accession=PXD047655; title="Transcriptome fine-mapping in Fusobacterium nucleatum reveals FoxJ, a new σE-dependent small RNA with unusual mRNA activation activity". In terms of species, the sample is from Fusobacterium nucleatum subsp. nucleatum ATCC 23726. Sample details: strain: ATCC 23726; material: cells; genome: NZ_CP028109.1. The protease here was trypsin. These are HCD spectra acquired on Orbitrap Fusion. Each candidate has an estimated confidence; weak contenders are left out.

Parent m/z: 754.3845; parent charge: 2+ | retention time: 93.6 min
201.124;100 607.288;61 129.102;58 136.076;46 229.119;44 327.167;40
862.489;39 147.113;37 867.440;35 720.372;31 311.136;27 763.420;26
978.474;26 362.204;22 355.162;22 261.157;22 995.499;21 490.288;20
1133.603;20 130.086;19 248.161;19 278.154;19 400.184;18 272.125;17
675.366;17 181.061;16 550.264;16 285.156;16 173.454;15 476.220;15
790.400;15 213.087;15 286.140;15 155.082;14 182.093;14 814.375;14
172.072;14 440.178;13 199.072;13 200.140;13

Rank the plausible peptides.
DIGNIQFIGGMTNK, 99%

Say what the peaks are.
- 129.102: y1-H2O
- 130.086: y1-NH3
- 147.113: y1
- 172.072: int GN
- 201.124: a2
- 229.119: b2
- 261.157: y2
- 285.156: int IGN
- 286.140: b3
- 362.204: y3
- 400.184: b4
- 476.220: y4-NH3
- 550.264: y5
- 607.288: y6
- 720.372: y7
- 867.440: y8
- 978.474: y9-NH3
- 995.499: y9
Apparently also in the isolation window: ESGVDGVVSSVLETK, charge 2, m/z 753.39; its peaks: y2 248.161, y4 490.288, y7 763.420, y8 862.489, y11 1133.603